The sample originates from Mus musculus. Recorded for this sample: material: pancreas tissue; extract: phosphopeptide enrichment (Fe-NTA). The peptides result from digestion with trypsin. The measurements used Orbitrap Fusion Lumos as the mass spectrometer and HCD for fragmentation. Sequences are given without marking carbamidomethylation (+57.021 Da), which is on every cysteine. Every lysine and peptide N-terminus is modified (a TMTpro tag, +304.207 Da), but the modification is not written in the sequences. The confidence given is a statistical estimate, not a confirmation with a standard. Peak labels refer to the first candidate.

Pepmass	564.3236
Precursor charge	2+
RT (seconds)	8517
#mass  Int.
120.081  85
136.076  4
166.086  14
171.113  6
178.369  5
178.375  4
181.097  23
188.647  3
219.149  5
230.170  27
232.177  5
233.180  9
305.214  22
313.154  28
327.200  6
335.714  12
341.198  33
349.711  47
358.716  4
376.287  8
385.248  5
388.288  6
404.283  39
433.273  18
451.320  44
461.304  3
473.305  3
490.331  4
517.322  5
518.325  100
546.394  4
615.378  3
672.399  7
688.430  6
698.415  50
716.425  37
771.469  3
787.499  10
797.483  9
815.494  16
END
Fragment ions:
b2: 518.325
imm. F: 120.081
b4-H2O: 698.415
b1: 404.283
b4: 716.425
y2: 313.154
cleaved tag: 305.214
b5: 815.494
y1: 166.086
a5: 787.499
b5-H2O: 797.483
a1: 376.287
a4: 688.430
a2: 490.331
b3: 615.378
Sequence: VNPTVFF
Certainty: firm, 99%
Molecular formula: C49[13C]7H83N9[15N]2O13; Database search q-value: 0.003; Taxon: Mus musculus; Order taken from the database: none